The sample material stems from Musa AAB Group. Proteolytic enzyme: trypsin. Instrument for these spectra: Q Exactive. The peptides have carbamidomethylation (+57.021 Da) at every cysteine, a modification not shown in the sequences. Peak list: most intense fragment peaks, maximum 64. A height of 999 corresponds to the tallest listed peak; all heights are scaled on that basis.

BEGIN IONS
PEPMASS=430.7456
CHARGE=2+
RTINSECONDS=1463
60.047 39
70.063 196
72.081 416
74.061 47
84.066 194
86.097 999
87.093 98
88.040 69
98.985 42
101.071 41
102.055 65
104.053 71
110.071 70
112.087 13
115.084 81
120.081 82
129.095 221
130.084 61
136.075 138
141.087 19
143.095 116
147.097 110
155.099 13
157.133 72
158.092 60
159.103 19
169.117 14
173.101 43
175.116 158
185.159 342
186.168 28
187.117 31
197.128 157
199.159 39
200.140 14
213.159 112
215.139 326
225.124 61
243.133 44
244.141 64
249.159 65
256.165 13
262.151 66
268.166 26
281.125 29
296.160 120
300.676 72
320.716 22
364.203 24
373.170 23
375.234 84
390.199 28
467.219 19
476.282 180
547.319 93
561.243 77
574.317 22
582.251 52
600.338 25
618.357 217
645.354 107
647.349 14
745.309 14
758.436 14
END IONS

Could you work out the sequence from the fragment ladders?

The precursor sits at m/z 430.7456 with charge 2+, so the neutral mass is 859.477 Da.

y series | from C-terminus | start H2O + H+ (19.018):
y1 175.116: +156.098 = R
y2 262.151: +87.035 = S
y3 375.234: +113.083 = L/I
y4 476.282: +101.048 = T
y5 547.319: +71.037 = A
y6 618.357: +71.038 = A
Remaining mass between the last y ion and MH+: 242.13 = perhaps E + L/I, or K + N (order unknown)

Sequence with mass gaps: <242.13>AATLSR. Leu and Ile weigh the same, so both are written L.

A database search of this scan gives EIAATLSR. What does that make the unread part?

242.13 = EI (calculated 242.127)
Whole peptide: calculated 859.476 Da, measured 859.477.

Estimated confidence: high, 99%
Ion assignments:
- immonium T, 74.06
- immonium L/I, 86.10
- a1, 102.06
- immonium R-17, 112.09
- y1-17, 158.09
- y1, 175.12
- a2, 215.14
- b2-18, 225.12
- b2, 243.13
- y2-18, 244.14
- internal IAA, 256.17
- y2, 262.15
- b3-18, 296.16
- y6-18(2+), 300.68
- y3, 375.23
- y4, 476.28
- y5, 547.32
- y6, 618.36